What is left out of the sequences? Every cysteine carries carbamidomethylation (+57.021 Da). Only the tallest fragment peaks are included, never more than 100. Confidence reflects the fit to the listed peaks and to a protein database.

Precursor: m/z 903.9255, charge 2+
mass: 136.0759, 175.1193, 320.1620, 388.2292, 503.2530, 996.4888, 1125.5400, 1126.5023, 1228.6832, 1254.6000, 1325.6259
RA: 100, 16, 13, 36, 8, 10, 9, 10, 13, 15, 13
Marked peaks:
* 175.1193 = y1 +R
* 388.2292 = y3 +VN
* 503.2530 = y4 +D
* 996.4888 = y8
* 1125.5400 = y9 +E
* 320.1620 = b3 +VGY
* 136.0759 = immonium Y
Suggested sequence: VGYYAQEHENLDVNR
P(correct): 0.90
Elemental formula: C78H115N23O27 | Calculated monoisotopic mass: 1805.8333 Da | Mass error: +1.8 ppm | Matched intensity: 79% | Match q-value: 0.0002 | Observed mass: 1805.836 Da | Stretches of unproven order: V1-Y3, Y4-Q6, H8-L11, V13-N14

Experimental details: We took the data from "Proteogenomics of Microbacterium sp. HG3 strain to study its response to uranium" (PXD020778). Organism(s): Microbacterium sp. Proteins were digested with trypsin. The instrument used was Q Exactive HF.